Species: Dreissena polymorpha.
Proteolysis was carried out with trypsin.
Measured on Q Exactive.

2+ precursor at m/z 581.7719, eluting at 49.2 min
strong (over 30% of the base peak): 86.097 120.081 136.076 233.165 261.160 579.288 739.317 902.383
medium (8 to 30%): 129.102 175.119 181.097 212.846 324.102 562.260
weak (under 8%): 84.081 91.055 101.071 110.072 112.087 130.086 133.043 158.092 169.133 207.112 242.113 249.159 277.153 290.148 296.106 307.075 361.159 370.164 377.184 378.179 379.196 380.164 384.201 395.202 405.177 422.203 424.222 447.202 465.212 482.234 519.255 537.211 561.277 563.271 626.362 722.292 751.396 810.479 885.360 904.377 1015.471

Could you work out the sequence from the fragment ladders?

Precursor record: m/z 581.7719 | charge 2+ | neutral mass 1161.529 Da.

y series, reading in from the C-terminus, initial value water plus a proton (19.018):
y1 175.119: +156.101 = R
y3 395.202: +220.083 = possibly G + Y
y4 482.234: +87.032 = S
y5 579.288: +97.054 = P
y6 739.317: +160.029 = C(+57.02)
y7 902.383: +163.066 = Y
y8 1015.471: +113.088 = L/I
MH+ exceeds the last y ion by 147.07, corresponding to F

Here is the b series, read from the N-terminus and starting from a proton (1.007):
b2 261.160: +260.153 = possibly F + L/I
b3 424.222: +163.062 = Y

Result: FLYC[+57.0215]PS(220.083 Da)R, incomplete where a mass is shown. L = Leu or Ile.

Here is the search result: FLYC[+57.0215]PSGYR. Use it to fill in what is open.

GY weighs 220.085, for the gap of 220.083.
Its calculated mass is 1161.528 Da, and the precursor gives 1161.529.

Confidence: 0.99
Assignments: y1 at 175.119, y3 at 395.202, y4 at 482.234, y5 at 579.288, y5^2 at 290.148, y6 at 739.317, y6^2 at 370.164, y7 at 902.383, y8 at 1015.471, b2 at 261.160, b3 at 424.222, y1-NH3 at 158.092, y3-NH3 at 378.179, y4-NH3 at 465.212, y5-H2O at 561.277, y5-NH3 at 562.260, y6-NH3 at 722.292, y6-H2O^2 at 361.159, y7-NH3 at 885.360, a2 at 233.165, internal PSG at 242.113, internal LY-CO at 249.159, internal LY at 277.153, internal YC[+57.0215]-CO at 296.106, internal YC[+57.0215] at 324.102, internal PSGY at 405.177, L/I immonium at 86.097, R-NH3 immonium at 112.087, F immonium at 120.081, C(cam) immonium at 133.043, Y immonium at 136.076